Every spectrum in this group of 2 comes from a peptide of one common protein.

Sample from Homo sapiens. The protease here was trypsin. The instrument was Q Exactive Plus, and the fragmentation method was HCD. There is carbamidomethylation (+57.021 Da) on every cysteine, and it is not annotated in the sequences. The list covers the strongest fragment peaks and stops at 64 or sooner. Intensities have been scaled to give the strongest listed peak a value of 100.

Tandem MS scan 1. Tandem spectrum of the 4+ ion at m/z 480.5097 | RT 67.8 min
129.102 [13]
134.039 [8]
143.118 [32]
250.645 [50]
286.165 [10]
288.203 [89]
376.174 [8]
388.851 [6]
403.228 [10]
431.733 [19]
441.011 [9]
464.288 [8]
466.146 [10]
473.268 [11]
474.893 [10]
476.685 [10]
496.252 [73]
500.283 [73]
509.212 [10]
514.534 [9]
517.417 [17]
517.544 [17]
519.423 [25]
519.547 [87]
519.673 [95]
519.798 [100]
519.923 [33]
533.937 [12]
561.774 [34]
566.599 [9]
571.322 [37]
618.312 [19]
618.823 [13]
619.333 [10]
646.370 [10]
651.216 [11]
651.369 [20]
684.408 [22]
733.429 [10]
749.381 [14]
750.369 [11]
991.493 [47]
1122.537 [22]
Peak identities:
250.645 y4++
286.165 y5++
288.203 y2
376.174 b3
403.228 y3
431.733 b7++
496.252 b8++
500.283 y4
561.774 b9++
571.322 y5
618.312 b10++
684.408 y6
749.381 b6
991.493 b8
1122.537 b9
Plausible peptides:
* THHPYLLEMLLAPDIR	secure

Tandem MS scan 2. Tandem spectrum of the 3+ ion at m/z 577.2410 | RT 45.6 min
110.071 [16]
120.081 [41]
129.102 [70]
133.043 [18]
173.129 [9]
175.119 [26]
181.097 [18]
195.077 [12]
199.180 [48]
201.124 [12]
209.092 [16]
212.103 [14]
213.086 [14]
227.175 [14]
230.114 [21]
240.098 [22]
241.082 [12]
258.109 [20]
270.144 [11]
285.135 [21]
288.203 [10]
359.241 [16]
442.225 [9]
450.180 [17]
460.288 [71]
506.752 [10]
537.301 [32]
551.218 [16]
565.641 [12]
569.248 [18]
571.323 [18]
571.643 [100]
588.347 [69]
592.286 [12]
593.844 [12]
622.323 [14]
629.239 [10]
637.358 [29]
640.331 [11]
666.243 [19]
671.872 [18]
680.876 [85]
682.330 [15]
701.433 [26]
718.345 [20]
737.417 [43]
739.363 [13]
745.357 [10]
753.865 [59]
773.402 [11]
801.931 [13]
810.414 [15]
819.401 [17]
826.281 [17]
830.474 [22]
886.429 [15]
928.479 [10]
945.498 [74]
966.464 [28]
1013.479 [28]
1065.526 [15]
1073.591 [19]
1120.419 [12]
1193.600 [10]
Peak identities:
110.071 immonium H
120.081 immonium F
133.043 immonium C(cam)
175.119 y1
209.092 b2-H2O
450.180 y3
551.218 y4
592.286 b5-H2O
629.239 y9++
666.243 y5
739.363 b6-H2O
826.281 y6
886.429 b7-H2O
1120.419 y8
Plausible peptides:
* EPVFHFFCDTCDR	secure

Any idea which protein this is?
FMR1-interacting protein NUFIP1 (NUFIP1, Q9UHK0).

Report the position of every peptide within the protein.
EPVFHFFCDTCDR (169-181), THHPYLLEMLLAPDIR (449-464).

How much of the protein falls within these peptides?
A total of 29 of 495 residues (6%).